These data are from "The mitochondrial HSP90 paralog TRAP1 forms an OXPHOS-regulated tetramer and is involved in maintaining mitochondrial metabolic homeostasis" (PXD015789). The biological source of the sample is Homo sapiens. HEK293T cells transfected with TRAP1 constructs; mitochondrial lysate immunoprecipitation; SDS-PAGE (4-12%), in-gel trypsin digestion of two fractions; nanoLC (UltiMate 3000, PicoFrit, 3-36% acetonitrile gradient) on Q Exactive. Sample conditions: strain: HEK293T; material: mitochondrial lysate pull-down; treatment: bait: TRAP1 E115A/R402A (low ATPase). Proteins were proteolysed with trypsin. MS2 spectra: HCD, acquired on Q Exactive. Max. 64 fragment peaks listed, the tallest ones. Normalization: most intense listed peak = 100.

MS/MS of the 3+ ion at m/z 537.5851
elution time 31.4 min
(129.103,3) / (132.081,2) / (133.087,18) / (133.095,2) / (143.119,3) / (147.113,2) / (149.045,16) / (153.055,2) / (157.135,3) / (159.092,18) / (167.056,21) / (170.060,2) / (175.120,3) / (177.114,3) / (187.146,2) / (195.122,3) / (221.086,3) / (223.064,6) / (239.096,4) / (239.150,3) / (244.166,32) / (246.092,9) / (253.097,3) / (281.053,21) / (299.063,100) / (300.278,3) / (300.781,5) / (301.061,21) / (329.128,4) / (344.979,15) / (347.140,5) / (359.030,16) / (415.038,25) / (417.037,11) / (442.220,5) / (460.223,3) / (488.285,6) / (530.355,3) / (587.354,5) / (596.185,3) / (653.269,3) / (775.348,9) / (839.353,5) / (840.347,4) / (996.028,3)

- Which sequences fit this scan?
  1. MNTLQAIWM(+15.99)M(+15.99)DPK (confident)

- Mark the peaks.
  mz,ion
147.113,y(1)+
244.166,y(2)+
653.269,y(5)+
839.353,y(6)+
246.092,b(2)+
347.140,b(3)+
460.223,b(4)+
129.103,y(1)-H2O+
775.348,y(6)-CH4SO+
329.128,b(3)-H2O+
442.220,b(4)-H2O+
159.092,imm. W